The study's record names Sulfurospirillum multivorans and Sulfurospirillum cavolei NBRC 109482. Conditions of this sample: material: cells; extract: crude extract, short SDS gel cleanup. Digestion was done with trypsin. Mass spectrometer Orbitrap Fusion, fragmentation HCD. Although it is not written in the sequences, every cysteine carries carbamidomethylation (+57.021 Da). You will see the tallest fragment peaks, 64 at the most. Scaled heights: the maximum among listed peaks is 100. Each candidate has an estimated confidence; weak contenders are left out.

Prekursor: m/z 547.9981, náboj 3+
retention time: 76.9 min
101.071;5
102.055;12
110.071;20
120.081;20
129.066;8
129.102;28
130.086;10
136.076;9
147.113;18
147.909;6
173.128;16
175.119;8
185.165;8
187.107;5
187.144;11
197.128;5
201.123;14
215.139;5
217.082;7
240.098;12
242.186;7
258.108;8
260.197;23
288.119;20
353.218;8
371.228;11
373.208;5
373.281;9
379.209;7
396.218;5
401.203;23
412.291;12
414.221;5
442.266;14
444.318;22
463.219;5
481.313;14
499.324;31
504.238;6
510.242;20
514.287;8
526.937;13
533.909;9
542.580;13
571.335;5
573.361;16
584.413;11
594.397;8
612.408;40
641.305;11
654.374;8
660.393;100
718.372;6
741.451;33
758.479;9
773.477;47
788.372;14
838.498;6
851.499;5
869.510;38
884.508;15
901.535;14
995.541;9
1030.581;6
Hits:
1. KLGISIEQLSEAILK	99%
Elemental formula: C74H132N18O23 | Calculated monoisotopic mass: 1640.9713 Da | Precursor mass error: +0.7 ppm | Bonds covered: 12 of 14 | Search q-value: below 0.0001 | Protein: 1-deoxy-D-xylulose-5-phosphate synthase (dxs, A0AA86AJA6) | Species: Sulfurospirillum multivorans | Order not fixed by the main ion series: K1-L2, G3-I4
Peak identities: 101.071 = imm Q | 102.055 = imm E | 129.102 = y1-H2O | 130.086 = y1-NH3 | 147.113 = y1 | 173.128 = internal IS-CO | 187.144 = y3²⁺ | 201.123 = internal IS | 217.082 = internal SE | 240.098 = internal EQ-H2O | 242.186 = b2 | 258.108 = internal EQ | 260.197 = y2 | 288.119 = internal SEA | 371.228 = b7²⁺ | 373.281 = y3 | 401.203 = internal LSEA | 412.291 = b4 | 442.266 = y8-H2O²⁺ | 444.318 = y4 | 481.313 = b5-H2O | 499.324 = b5 | 573.361 = y5 | 584.413 = a6 | 594.397 = b6-H2O | 612.408 = b6 | 660.393 = y6 | 741.451 = b7 | 773.477 = y7 | 851.499 = b8-H2O | 869.510 = b8 | 884.508 = y8-NH3 | 901.535 = y8 | 1030.581 = y9